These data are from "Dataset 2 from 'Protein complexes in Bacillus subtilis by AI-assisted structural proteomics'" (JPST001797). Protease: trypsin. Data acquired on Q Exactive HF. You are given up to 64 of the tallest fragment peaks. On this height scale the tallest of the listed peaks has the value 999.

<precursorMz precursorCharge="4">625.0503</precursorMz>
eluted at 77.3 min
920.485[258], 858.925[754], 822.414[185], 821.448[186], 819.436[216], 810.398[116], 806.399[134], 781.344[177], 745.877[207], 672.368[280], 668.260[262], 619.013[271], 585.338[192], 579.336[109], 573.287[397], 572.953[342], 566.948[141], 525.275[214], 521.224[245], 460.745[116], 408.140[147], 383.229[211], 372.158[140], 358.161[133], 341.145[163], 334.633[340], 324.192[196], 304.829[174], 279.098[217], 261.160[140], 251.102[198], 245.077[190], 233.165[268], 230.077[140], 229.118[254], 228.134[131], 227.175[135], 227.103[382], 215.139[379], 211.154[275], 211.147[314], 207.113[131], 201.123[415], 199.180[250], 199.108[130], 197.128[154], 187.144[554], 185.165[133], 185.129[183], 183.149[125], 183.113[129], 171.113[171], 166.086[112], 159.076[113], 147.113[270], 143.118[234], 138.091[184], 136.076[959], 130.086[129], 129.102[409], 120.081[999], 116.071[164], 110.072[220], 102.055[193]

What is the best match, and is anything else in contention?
{"YDELM(+15.99)LPENVDELTFSSTHLK": "99%"}

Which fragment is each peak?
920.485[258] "y8", 858.925[754] "y15²⁺", 822.414[185] "unknown", 821.448[186] "unknown", 819.436[216] "y7", 810.398[116] "y14²⁺", 806.399[134] "unknown", 781.344[177] "b6", 745.877[207] "y13²⁺", 672.368[280] "y6", 668.260[262] "b5", 619.013[271] "unknown", 585.338[192] "y5", 579.336[109] "unknown", 573.287[397] "y15³⁺ isotope", 572.953[342] "y15³⁺", 566.948[141] "unknown", 525.275[214] "unknown", 521.224[245] "b4", 460.745[116] "y8²⁺", 408.140[147] "b3", 383.229[211] "unknown", 372.158[140] "unknown", 358.161[133] "int. DEL", 341.145[163] "int. PEN", 334.633[340] "unknown", 324.192[196] "unknown", 304.829[174] "unknown", 279.098[217] "b2", 261.160[140] "unknown", 251.102[198] "a2", 245.077[190] "int. DE", 233.165[268] "unknown", 230.077[140] "unknown", 229.118[254] "unknown", 228.134[131] "unknown", 227.175[135] "unknown", 227.103[382] "int. PE", 215.139[379] "int. LT", 211.154[275] "unknown", 211.147[314] "unknown", 207.113[131] "unknown", 201.123[415] "unknown", 199.180[250] "unknown", 199.108[130] "int. PE-CO", 197.128[154] "int. LT-H2O", 187.144[554] "int. LT-CO", 185.165[133] "unknown", 185.129[183] "unknown", 183.149[125] "unknown", 183.113[129] "unknown", 171.113[171] "unknown", 166.086[112] "unknown", 159.076[113] "unknown", 147.113[270] "y1", 143.118[234] "unknown", 138.091[184] "unknown", 136.076[959] "immonium Y", 130.086[129] "y1-NH3", 129.102[409] "y1-H2O", 120.081[999] "immonium F", 116.071[164] "unknown", 110.072[220] "immonium H", 102.055[193] "immonium E"

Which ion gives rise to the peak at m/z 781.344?
At m/z 781.344: b6, corresponding to the first 6 residues (YDELML), charge 1+.

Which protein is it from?
Quinol oxidase subunit 2 (qoxA, P34957), residues 253 to 273.

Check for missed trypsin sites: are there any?
None were missed.